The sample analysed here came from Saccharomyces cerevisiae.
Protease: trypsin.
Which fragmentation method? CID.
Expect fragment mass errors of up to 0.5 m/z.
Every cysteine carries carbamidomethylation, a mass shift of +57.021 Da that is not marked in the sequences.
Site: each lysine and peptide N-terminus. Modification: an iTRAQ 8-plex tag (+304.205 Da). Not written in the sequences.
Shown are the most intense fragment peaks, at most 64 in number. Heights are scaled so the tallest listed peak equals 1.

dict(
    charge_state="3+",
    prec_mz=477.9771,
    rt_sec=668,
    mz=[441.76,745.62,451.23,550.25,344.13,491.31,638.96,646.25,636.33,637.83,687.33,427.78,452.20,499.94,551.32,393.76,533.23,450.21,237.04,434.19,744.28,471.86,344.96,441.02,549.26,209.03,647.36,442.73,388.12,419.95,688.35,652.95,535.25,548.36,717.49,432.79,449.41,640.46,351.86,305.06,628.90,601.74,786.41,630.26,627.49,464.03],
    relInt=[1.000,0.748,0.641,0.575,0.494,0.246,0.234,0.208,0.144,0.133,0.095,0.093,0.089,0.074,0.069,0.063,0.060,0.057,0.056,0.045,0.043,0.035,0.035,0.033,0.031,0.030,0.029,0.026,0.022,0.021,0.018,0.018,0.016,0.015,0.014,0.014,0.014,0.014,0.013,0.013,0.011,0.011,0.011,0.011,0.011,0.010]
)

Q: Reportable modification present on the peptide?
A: No.

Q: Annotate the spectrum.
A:
* 441.76 = b5++
* 451.23 = y1
* 550.25 = y2
* 344.13 = y3++
* 491.31 = b6++
* 646.25 = b3
* 687.33 = y3
* 452.20 = y1 isotope
* 499.94 = y6++
* 551.32 = y2 isotope
* 393.76 = y4++
* 450.21 = y5++
* 647.36 = b3 isotope
* 688.35 = y3 isotope
* 786.41 = y4

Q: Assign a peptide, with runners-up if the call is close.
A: EVLVHVK
Conf.: very strong, 99%

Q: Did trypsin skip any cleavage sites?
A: No.

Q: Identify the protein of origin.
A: Transcription elongation factor S-II (DST1, P07273), residues 5 to 11.

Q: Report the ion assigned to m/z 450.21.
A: The peak at m/z 450.21 is y5++: the last 5 residues (LVHVK), charge 2+.